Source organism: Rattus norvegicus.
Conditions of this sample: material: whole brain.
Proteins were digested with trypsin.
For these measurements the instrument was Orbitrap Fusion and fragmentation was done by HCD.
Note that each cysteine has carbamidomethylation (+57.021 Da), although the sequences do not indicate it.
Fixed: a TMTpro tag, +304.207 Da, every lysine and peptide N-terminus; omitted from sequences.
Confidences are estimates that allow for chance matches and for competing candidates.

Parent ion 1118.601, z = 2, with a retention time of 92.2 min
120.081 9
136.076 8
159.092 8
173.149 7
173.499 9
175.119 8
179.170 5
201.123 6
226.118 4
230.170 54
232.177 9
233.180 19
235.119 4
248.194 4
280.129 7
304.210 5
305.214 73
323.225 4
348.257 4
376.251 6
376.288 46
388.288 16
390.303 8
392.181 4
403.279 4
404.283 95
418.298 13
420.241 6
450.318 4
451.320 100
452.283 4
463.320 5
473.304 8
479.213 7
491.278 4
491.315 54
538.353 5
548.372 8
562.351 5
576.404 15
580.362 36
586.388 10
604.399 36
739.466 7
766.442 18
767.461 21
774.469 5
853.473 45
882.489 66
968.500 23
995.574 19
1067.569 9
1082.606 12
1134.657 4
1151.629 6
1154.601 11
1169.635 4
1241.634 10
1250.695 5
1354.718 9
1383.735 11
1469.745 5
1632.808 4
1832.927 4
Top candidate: VSLYDLSSVDSWEK
Match probability: 0.99
Modifications: only the fixed ones
Formula: C89[13C]14H160N18[15N]4O32
Backbone bonds with an ion: 13 of 13
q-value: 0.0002
Precursor neutral mass: 2235.187 Da
Fragment matches:
120.081 9 unknown
136.076 8 imm Y
159.092 8 imm W
173.149 7 unknown
173.499 9 unknown
175.119 8 unknown
179.170 5 unknown
201.123 6 internal SL
226.118 4 unknown
230.170 54 unknown
232.177 9 unknown
233.180 19 unknown
235.119 4 unknown
248.194 4 unknown
280.129 7 unknown
304.210 5 unknown
305.214 73 tag ion
323.225 4 unknown
348.257 4 unknown
376.251 6 unknown
376.288 46 a1+
388.288 16 unknown
390.303 8 unknown
392.181 4 internal LYD
403.279 4 unknown
404.283 95 b1+
418.298 13 unknown
420.241 6 unknown
450.318 4 unknown
451.320 100 y1+
452.283 4 unknown
463.320 5 a2+
473.304 8 b2-H2O+
479.213 7 internal SLYD
491.278 4 unknown
491.315 54 b2+
538.353 5 unknown
548.372 8 unknown
562.351 5 y2-H2O+
576.404 15 a3+
580.362 36 y2+
586.388 10 b3-H2O+
604.399 36 b3+
739.466 7 a4+
766.442 18 y3+
767.461 21 b4+
774.469 5 unknown
853.473 45 y4+
882.489 66 b5+
968.500 23 y5+
995.574 19 b6+
1067.569 9 y6+
1082.606 12 b7+
1134.657 4 unknown
1151.629 6 b8-H2O+
1154.601 11 y7+
1169.635 4 b8+
1241.634 10 y8+
1250.695 5 b9-H2O+
1354.718 9 y9+
1383.735 11 b10+
1469.745 5 y10+
1632.808 4 y11+
1832.927 4 y13+